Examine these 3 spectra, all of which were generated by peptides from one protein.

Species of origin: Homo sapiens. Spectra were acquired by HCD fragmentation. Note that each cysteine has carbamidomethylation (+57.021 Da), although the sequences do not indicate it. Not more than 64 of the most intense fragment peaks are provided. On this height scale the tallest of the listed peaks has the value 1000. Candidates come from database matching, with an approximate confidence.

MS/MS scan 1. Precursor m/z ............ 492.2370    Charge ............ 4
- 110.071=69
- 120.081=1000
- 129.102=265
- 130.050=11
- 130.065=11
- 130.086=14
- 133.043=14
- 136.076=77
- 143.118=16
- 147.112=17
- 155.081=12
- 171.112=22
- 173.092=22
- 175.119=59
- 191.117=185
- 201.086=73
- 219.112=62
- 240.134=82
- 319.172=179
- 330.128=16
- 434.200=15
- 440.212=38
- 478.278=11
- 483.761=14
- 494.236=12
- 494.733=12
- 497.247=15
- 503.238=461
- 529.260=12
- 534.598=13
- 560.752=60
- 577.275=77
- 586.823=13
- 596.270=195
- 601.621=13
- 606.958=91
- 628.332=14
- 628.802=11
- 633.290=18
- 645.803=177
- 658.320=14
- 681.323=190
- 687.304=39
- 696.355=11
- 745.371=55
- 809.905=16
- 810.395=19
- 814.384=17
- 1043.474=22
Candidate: FAEEKAVADTRDQADGSR (0.99)
Fragment assignments: {"175.119": "y1", "319.172": "y3", "434.200": "y4", "633.290": "y6", "503.238": "y9 2+", "560.752": "y10 2+", "596.270": "y11 2+", "645.803": "y12 2+", "681.323": "y13 2+", "745.371": "y14 2+", "497.247": "y14 3+", "606.958": "y17 3+", "219.112": "b2", "494.236": "y9-H2O 2+", "658.320": "b6-H2O", "191.117": "a2", "143.118": "int AV-CO", "171.112": "int AV", "173.092": "int AE-CO", "201.086": "int AE", "330.128": "int AEE", "120.081": "immonium F", "494.733": "y9-H2O 2+ M+1"}

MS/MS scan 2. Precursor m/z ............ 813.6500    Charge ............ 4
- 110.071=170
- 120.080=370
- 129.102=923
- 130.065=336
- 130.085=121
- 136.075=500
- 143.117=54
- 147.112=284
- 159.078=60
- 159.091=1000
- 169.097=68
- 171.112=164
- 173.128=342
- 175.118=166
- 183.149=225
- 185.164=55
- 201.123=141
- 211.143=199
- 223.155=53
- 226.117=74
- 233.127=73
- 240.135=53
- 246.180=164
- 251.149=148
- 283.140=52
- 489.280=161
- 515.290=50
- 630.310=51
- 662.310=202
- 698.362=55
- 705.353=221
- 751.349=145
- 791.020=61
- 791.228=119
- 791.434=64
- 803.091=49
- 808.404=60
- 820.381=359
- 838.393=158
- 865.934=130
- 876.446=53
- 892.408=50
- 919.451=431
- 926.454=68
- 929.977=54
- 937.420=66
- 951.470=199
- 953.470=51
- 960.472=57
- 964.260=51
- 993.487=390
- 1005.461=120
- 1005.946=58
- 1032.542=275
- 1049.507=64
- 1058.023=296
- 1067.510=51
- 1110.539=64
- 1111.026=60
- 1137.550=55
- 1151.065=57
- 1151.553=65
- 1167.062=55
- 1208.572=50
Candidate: SIKYWCLWEGAQNGRCPLLVDSEGWVK (0.99)
Fragment assignments: {"147.112": "y1", "246.180": "y2", "489.280": "y4", "705.353": "y6", "820.381": "y7", "919.451": "y8", "1032.542": "y9", "808.404": "y14 2+", "993.487": "y18 2+", "1058.023": "y19 2+", "1151.065": "y20 2+", "201.123": "b2", "838.393": "b6", "951.470": "b7", "1137.550": "b8", "662.310": "b10 2+", "1005.461": "b16 2+", "1110.539": "b18 2+", "1167.062": "b19 2+", "129.102": "y1-H2O", "130.085": "y1-NH3", "1049.507": "y19-NH3 2+", "173.128": "a2", "183.149": "int PL-CO", "211.143": "int PL", "136.075": "immonium Y", "159.091": "immonium W"}

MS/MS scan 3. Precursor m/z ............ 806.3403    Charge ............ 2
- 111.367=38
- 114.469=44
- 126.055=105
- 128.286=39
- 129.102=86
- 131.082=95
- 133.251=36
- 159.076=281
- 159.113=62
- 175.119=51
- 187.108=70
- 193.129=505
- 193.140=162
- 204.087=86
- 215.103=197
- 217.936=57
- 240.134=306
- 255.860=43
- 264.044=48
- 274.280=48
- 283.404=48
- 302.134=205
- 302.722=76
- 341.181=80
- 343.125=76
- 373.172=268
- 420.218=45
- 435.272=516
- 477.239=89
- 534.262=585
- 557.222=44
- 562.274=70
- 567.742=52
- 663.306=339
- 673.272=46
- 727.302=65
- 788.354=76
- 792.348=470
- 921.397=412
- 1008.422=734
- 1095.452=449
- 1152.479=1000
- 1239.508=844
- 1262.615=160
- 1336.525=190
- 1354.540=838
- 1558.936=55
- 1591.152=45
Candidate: ASVDSGSSEEQ[Deamidated]GGSSRA (0.99)
Fragment assignments: {"420.218": "y4", "477.239": "y5", "534.262": "y6", "663.306": "y7", "792.348": "y8", "921.397": "y9", "1008.422": "y10", "1095.452": "y11", "1152.479": "y12", "1239.508": "y13", "1354.540": "y14", "727.302": "y15 2+", "159.076": "b2", "373.172": "b4", "567.742": "y12-H2O 2+", "1336.525": "y14-H2O", "240.134": "b3-H2O", "673.272": "b8-H2O", "131.082": "a2", "159.113": "int SV-CO", "187.108": "int SV", "215.103": "int VD", "302.134": "int SVD"}

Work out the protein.
Polymeric immunoglobulin receptor (PIGR, P01833).

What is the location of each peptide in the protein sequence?
SIKYWCLWEGAQNGRCPLLVDSEGWVK (380-406), FAEEKAVADTRDQADGSR (605-622), ASVDSGSSEEQGGSSRA (623-639).

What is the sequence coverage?
Coverage: 62 of 764 residues, 8%.